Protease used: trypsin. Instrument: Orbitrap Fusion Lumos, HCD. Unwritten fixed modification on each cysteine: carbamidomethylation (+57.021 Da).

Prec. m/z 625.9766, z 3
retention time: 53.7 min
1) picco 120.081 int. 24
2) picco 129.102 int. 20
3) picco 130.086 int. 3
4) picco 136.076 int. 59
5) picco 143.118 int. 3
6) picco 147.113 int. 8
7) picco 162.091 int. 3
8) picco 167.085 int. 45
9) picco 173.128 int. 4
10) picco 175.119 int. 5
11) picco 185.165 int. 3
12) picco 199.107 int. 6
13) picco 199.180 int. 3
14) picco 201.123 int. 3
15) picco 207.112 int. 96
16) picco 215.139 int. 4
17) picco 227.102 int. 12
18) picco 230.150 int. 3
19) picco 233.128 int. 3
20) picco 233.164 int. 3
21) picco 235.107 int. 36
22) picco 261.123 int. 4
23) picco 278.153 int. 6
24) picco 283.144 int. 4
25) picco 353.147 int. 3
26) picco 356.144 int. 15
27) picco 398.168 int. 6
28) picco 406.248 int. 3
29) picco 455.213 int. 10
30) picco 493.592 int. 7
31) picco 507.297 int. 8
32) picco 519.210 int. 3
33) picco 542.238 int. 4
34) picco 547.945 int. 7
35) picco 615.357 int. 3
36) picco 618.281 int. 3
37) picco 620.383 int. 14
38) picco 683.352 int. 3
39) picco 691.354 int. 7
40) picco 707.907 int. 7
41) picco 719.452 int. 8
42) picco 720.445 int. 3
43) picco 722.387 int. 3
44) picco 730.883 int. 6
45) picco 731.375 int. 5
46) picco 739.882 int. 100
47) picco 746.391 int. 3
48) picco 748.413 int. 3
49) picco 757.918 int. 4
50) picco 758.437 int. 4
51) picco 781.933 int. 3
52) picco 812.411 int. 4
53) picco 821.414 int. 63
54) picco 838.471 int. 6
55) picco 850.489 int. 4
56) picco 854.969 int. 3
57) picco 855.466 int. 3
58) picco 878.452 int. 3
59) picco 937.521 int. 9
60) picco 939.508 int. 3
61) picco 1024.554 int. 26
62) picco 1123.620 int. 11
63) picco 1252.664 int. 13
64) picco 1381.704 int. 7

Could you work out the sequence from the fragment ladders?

Charge 3+ and m/z 625.9766 put the neutral mass of the precursor at 1874.908 Da.

Series: y; read from: C-terminus; start: water plus a proton (19.018):
y1 147.113: +128.095 = K
y2 278.153: +131.040 = M
y3 406.248: +128.095 = K
y4 507.297: +101.049 = T
y5 620.383: +113.086 = L/I
y6 719.452: +99.069 = V
y7 850.489: +131.037 = M
y8 937.521: +87.032 = S
y9 1024.554: +87.033 = S
y10 1123.620: +99.066 = V
y11 1252.664: +129.044 = E
y12 1381.704: +129.040 = E
Mass difference, last y ion to MH+: 494.21 = a gap that this step does not resolve

The b series goes from the N-terminus, and its starting value is a proton (1.007):
b2 235.107: +234.100 = a gap, perhaps A + Y, or F + S, or H + P
b3 398.168: +163.061 = Y

b 398.168 plus y 1381.704 differs from the neutral mass plus two protons by 97.05 = P

What the steps support is [gap 234.100]YPEEVSSMVLTKMK; they leave the rest open. L = Leu or Ile.

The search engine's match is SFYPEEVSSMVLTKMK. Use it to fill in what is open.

SF weighs 234.100, for the gap of 234.100.
Its calculated mass is 1874.916 Da, and the precursor gives 1874.908.

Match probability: 99%
Fragment annotation: 739.88 (y13(2+)), 207.11 (a2), 821.41 (y14(2+)), 136.08 (immonium Y), 235.11 (b2), 1024.55 (y9), 120.08 (immonium F), 129.10 (y1-H2O), 356.14 (int(PEE)), 620.38 (y5), 1252.66 (y11), 227.10 (int(PE)), 1123.62 (y10), 455.21 (int(PEEV)), 937.52 (y8), 507.30 (y4), 719.45 (y6), 147.11 (y1), 691.35 (y12(2+)), 547.95 (y14(3+)), 1381.70 (y12), 493.59 (y13(3+)), 199.11 (int(PE-CO)), 398.17 (b3), 730.88 (y13-H2O(2+)), 278.15 (y2), 731.38 (y13-NH3(2+)), 850.49 (y7), 261.12 (y2-NH3), 812.41 (y14-H2O(2+)), 215.14 (int(LT)), 406.25 (y3), 130.09 (y1-NH3), 519.21 (int(YPEE)), 230.15 (int(TK))